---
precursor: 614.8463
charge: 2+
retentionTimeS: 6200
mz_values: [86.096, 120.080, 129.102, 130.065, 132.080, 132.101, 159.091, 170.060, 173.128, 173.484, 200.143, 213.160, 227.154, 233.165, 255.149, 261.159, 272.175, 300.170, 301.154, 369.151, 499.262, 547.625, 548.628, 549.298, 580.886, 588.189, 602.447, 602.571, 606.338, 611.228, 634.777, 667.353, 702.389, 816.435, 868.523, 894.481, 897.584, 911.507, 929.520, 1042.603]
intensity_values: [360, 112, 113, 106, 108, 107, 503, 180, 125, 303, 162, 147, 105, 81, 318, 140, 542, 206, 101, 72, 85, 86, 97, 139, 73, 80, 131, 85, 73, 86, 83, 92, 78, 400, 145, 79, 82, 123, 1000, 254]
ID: WLLNDRIWL, almost certain, 99%
Modified residues: none | Theoretical neutral mass: 1227.6764 Da | Error: +1.3 ppm | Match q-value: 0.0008
Explained peaks: y(7) (929.52), a(2) (272.18), immonium W (159.09), y(6) (816.44), immonium L/I (86.10), y(8) (1042.60), b(2) (300.17), b(8)^2+ (549.30), b(7) (911.51), y(1) (132.10), internal-LNDR (499.26), b(7)-17 (894.48), y(5) (702.39)

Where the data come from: This sample is of Homo sapiens origin. Sample conditions: run type: fraction series; strain: SK-N-MC expressing HLA-A*02:01; material: cells; health: Ewing sarcoma; treatment: interferon gamma; dose: 100 IU/mL; time: 24 h; extract: HLA class I peptides (bb7.2 immunoprecipitation); fraction: 1. The samples were not digested with a protease. The mass spectrometer used was Orbitrap Fusion, with HCD as the fragmentation method.